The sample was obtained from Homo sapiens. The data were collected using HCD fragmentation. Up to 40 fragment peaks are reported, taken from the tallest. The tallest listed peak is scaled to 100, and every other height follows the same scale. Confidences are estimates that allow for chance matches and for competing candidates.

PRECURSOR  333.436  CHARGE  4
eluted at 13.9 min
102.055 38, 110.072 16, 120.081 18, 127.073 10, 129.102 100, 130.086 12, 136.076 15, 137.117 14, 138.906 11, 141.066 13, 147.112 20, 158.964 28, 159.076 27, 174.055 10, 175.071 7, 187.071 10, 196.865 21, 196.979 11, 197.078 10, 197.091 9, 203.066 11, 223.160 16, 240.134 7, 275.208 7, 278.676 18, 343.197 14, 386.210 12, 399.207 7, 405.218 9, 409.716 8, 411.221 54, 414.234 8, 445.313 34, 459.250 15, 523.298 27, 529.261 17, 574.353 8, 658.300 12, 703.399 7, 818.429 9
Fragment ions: 102.055 -> Imm-E, 129.102 -> a2, 130.086 -> y1-NH3, 147.112 -> y1, 159.076 -> GE-CO internal, 187.071 -> GE internal, 223.160 -> y4(2+), 275.208 -> y2, 278.676 -> y5-H2O(2+), 343.197 -> y6-H2O(2+), 409.716 -> y7(2+), 411.221 -> y11(3+), 414.234 -> b4, 445.313 -> y4, 459.250 -> y8(2+), 523.298 -> y9(2+), 574.353 -> y5, 703.399 -> y6, 818.429 -> y7
Proposed sequence: VGEKVDEEGLKK, confident, 99%
PTMs: none
Molecular formula: C57H99N15O21
Calculated monoisotopic mass: 1329.7140 Da
Intensity explained: 62%
Backbone bonds with an ion: 9 of 11
Source protein: Protein S100-A2 (S100A2, P29034)
Measured neutral mass: 1329.715 Da